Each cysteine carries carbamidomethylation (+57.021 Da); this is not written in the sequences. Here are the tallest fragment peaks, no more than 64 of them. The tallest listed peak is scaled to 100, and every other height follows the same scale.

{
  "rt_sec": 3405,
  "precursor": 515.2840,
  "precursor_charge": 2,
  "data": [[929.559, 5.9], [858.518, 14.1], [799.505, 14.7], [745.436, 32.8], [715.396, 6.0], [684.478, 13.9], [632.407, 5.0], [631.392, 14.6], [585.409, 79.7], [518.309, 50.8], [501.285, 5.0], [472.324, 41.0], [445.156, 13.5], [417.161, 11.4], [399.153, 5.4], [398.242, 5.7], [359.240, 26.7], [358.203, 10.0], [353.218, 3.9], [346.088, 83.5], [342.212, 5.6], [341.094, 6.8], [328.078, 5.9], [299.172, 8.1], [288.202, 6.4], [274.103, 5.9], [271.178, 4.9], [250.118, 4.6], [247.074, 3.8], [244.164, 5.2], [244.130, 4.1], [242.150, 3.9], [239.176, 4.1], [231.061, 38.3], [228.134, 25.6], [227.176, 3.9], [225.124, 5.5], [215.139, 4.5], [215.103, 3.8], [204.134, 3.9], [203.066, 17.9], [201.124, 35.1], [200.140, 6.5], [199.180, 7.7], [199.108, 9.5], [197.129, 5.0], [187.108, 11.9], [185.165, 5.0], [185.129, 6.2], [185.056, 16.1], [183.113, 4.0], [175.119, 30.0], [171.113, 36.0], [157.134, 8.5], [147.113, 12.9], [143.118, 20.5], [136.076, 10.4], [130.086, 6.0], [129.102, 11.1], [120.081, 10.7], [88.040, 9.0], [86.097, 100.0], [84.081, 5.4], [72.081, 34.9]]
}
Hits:
1. DDDVLIALR - very strong
PTMs: none
Chemical formula: C44H76N12O16
Cleavages seen: 7 of 8
Organism: Psylliodes chrysocephalus
Observed mass: 1028.553 Da
Order not shown by the fragments: none
Explained peaks:
- 72.081: immonium V
- 86.097: immonium L/I
- 88.040: a1
- 157.134: internal IA-CO
- 175.119: y1
- 185.129: internal IA
- 187.108: internal DV-CO
- 199.180: internal LI-CO
- 203.066: a2
- 215.103: internal DV
- 227.176: internal LI
- 231.061: b2
- 271.178: y2-NH3
- 288.202: y2
- 328.078: b3-H2O
- 342.212: y3-NH3
- 346.088: b3
- 359.240: y3
- 417.161: a4
- 445.156: b4
- 472.324: y4
- 585.409: y5
- 684.478: y6
- 799.505: y7
Probably co-isolated: VAINLPVFR (2+), giving b2 171.113, b4 398.242, y4 518.309, y5 631.392, y6 745.436, y7 858.518, y8 929.559

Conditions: Taxon: Psylliodes chrysocephalus. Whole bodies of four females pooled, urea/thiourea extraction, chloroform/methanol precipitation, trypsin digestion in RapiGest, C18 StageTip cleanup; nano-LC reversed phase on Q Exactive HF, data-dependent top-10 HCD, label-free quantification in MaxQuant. Sample details: material: whole body, adult females (pool of 4). The protein sample was treated with trypsin for digestion. Spectra were acquired by HCD fragmentation.